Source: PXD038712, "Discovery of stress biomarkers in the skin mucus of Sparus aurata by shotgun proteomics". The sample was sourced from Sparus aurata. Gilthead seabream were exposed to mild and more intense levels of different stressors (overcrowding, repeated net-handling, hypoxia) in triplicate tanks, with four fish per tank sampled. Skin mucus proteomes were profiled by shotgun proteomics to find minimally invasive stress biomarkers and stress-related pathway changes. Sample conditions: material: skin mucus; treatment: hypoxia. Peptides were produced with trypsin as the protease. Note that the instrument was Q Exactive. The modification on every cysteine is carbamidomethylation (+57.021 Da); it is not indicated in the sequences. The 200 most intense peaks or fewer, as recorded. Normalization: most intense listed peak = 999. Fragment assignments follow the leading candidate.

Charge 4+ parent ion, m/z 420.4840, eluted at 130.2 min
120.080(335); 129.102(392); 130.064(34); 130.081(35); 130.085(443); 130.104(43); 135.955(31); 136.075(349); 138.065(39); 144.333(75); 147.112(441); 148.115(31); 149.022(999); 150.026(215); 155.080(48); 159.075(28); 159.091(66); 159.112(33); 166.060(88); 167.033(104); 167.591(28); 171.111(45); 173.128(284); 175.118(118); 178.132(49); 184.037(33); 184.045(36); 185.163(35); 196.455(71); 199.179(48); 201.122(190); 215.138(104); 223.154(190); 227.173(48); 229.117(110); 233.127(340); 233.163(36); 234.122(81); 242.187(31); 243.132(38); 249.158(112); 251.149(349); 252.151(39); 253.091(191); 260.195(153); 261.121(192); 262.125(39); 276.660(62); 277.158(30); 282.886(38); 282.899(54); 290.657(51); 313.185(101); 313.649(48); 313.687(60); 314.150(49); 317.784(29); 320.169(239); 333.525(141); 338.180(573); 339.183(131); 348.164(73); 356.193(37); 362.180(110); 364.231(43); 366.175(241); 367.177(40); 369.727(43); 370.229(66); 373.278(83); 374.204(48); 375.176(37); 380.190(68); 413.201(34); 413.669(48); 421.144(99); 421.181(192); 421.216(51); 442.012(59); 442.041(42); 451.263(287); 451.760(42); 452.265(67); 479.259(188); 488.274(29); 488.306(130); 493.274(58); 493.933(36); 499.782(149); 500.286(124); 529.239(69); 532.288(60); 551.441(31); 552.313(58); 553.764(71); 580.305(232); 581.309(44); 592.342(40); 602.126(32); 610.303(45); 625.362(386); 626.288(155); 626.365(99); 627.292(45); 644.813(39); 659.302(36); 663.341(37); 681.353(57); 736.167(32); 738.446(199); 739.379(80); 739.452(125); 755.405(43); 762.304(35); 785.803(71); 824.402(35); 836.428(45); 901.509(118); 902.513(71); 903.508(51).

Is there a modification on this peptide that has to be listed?
No, none to report.

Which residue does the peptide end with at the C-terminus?
K = lysine.

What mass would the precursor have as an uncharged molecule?
1677.907 Da, obtained as 4 × (m/z − 1.00728).

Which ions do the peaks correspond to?
y1 +K at 147.112, y2 +L at 260.195, y3 +I at 373.278, y4 +D at 488.306, y5 +H at 625.362, y5 2+ at 313.185, y6 +I at 738.446, y6 2+ at 369.727, y7 +Y at 901.509, y8 2+ +P at 499.782, y8 3+ at 333.525, b2 +SL at 201.122, b3 +H at 338.180, b4 +I at 451.263, b5 +E at 580.305, b5 2+ at 290.657, b6 +T at 681.353, y1-H2O at 129.102, y1-NH3 at 130.085, y2-H2O at 242.187, b3-H2O at 320.169, b6-H2O at 663.341, b11-H2O 2+ at 644.813, a2 at 173.128, a5 at 552.313, int(IL-CO) at 199.179, int(IE-CO) at 215.138, int(LH-CO) at 223.154, int(IL) at 227.173, int(DI) at 229.117, int(PY-CO) at 233.127, int(IE) at 243.132, int(LH) at 251.149, int(HD) at 253.091, int(PY) at 261.121, int(HIE-H2O) at 362.180, int(LHI) at 364.231, int(IHD) at 366.175, int(PYI) at 374.204, int(HIE) at 380.190, int(IHDI) at 479.259, int(LHIE) at 493.274, int(YIHD) at 529.239, int(PYIHD) at 626.288, imm Y at 136.075, y1 iso1 at 148.115, int(LH) iso1 at 252.151, int(PY) iso1 at 262.125, y5 2+ iso1 at 313.687, b3 iso1 at 339.183, int(IHD) iso1 at 367.177, b4 iso1 at 452.265, y8 2+ iso1 at 500.286, b5 iso1 at 581.309, y5 iso1 at 626.365, int(PYIHD) iso1 at 627.292, y6 iso1 at 739.452, y7 iso1 at 902.513, y7 iso2 at 903.508

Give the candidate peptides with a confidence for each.
SLHIETPYIHDILK
Assignment confidence: firm
Other possibilities: nothing close

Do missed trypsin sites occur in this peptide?
The peptide contains none.

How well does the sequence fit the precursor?
m/z (calc) = 420.4845; error = -1.3 ppm.

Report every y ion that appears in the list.
y1, y2, y3, y4, y5, y6, y7 and y8.

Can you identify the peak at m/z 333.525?
At m/z 333.525: y8 3+, corresponding to the last 8 residues (PYIHDILK), charge 3+.